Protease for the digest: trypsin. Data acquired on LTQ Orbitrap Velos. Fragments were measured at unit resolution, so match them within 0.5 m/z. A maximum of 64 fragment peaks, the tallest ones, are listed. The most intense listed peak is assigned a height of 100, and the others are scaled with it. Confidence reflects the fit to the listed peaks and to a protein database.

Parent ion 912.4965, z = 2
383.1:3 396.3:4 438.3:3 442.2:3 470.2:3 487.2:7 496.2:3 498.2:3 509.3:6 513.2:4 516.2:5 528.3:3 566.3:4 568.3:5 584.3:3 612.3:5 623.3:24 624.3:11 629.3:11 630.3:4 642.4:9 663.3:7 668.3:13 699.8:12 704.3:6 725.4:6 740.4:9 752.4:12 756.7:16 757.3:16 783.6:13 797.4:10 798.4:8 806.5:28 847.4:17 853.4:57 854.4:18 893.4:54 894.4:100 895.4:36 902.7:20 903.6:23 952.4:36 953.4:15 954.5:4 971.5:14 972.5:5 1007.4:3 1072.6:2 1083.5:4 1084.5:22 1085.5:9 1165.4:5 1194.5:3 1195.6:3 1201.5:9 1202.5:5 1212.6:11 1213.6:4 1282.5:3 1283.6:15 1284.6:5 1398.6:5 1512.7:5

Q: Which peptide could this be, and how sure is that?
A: VLVNDAQK[Label:2H(4)]VTEGQQER[Label:13C(6)] - near certain, 99%

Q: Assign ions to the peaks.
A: 438.3 is y3; 566.3 is y4; 623.3 is y5; 752.4 is y6; 853.4 is y7; 952.4 is y8; 1084.5 is y9; 1212.6 is y10; 1283.6 is y11; 642.4 is y11(2+); 1398.6 is y12; 699.8 is y12(2+); 1512.7 is y13; 756.7 is y13(2+); 806.5 is y14(2+); 612.3 is b6; 740.4 is b7; 971.5 is b9; 1072.6 is b10; 1201.5 is b11; 1194.5 is y10-H2O; 1195.6 is y10-NH3; 797.4 is y14-H2O(2+); 513.2 is a5; 584.3 is a6; 903.6 is p-H2O(2+); 624.3 is y5 isotope; 854.4 is y7 isotope; 953.4 is y8 isotope; 972.5 is b9 isotope; 1085.5 is y9 isotope; 1202.5 is b11 isotope; 1213.6 is y10 isotope; 1284.6 is y11 isotope

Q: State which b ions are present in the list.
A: b6, b7, b9, b10 and b11.

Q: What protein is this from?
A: Transcription intermediary factor 1-beta (TRIM28, Q13263), residues 312 to 327.

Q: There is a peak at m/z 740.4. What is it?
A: The ion at m/z 740.4 is b7, corresponding to the first 7 residues (VLVNDAQ), charge 1+.